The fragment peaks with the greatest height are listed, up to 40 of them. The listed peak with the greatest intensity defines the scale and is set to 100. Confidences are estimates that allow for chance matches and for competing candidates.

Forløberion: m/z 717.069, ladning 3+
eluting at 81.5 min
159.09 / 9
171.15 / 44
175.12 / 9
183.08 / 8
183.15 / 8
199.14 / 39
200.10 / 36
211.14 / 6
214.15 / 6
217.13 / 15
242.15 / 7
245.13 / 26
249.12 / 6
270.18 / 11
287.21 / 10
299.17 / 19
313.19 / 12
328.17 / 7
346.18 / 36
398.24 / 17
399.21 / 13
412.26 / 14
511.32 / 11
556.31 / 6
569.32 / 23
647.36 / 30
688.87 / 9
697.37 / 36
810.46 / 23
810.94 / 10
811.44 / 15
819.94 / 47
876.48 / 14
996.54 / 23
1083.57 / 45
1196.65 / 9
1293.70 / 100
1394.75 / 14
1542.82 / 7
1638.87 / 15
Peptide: VVAQLPFTPISWIQGLSHR (0.99)
Modified residues: none
Molecular formula: C101H157N27O25
Calculated mass: 2148.1844 Da
Share of listed intensity explained: 97%
Bond coverage: 14 of 18
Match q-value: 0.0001
Organism: Drosophila melanogaster
Observed mass: 2148.185 Da
Order taken from the database: P6-F7, G15-L16, S17-H18
What each peak is:
W immonium 159.09
a2 171.15
y1 175.12
LP-28 internal 183.15
b2 199.14
AQ internal 200.10
LP internal 211.14
QL-28 internal 214.15
PF-28 internal 217.13
QL internal 242.15
PF internal 245.13
FT internal 249.12
b3 270.18
VAQ internal 299.17
AQL internal 313.19
PFT-18 internal 328.17
PFT internal 346.18
b4 398.24
y3 399.21
VAQL internal 412.26
b5 511.32
PFTPI internal 556.31
y5 569.32
y11^2+ 647.36
y12-18^2+ 688.87
y6 697.37
y7 810.46
y14-18^2+ 810.94
y14-18^2+ iso1 811.44
y14^2+ 819.94
y15^2+ 876.48
y8 996.54
y9 1083.57
y10 1196.65
y11 1293.70
y12 1394.75
y14 1638.87

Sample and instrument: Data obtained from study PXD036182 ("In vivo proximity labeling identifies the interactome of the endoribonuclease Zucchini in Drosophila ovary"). The sample was taken from Drosophila melanogaster. The proteins had been digested by trypsin. Mass spectrometer: Orbitrap Eclipse. Fragmentation method: HCD.